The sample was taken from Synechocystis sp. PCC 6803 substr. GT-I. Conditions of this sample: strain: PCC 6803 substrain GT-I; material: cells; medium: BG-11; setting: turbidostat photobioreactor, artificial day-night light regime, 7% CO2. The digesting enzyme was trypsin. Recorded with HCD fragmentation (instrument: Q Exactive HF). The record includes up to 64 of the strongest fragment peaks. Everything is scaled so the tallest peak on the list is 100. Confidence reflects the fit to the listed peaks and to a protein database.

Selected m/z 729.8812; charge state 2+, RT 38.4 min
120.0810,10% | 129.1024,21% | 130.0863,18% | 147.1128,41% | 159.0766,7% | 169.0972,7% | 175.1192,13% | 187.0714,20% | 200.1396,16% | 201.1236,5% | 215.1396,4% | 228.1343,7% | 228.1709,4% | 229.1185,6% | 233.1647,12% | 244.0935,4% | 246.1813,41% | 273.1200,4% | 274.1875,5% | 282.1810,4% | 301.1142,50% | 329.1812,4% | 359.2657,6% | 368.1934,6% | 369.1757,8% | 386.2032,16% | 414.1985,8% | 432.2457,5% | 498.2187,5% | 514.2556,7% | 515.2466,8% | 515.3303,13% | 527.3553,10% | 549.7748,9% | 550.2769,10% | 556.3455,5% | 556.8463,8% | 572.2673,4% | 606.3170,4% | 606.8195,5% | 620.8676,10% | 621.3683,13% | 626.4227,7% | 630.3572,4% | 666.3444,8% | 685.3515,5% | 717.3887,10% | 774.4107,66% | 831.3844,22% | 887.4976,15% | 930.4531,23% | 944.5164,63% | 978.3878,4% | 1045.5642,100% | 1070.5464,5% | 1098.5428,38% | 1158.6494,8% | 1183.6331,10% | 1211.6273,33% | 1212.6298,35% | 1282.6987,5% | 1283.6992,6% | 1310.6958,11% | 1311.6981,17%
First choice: GENITGLGSDQIVR
Confidence in the match: very strong
Close rivals: n/a
Modified residues: none
Molecular formula: C60H103N19O23
Monoisotopic mass: 1457.7474 Da
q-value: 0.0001
Protein match: High-affinity branched-chain amino acid transport ATP-binding protein BraG (livF, P73650)
Protein positions: 66-79
Neutral mass: 1457.748 Da
Marked peaks: [(175.1192, "y1"), (274.1875, "y2"), (515.3303, "y4"), (630.3572, "y5"), (717.3887, "y6"), (774.4107, "y7"), (887.4976, "y8"), (944.5164, "y9"), (1045.5642, "y10"), (1158.6494, "y11"), (187.0714, "b2"), (301.1142, "b3"), (414.1985, "b4"), (515.2466, "b5"), (572.2673, "b6"), (685.3515, "b7"), (498.2187, "b5-NH3"), (159.0766, "a2"), (273.1200, "a3"), (386.2032, "a4"), (200.1396, "internal-NI-CO"), (215.1396, "internal-IT"), (228.1343, "internal-NI"), (244.0935, "internal-EN"), (329.1812, "internal-NIT")]
Probably co-isolated: TDETRLDVPAIVK, 2+, precursor 728.90. Ions: y1 147.1128, y2 246.1813, y3 359.2657, y5 527.3553, y6 626.4227, b7 831.3844, b8 930.4531, b10 1098.5428, b11 1211.6273, b12 1310.6958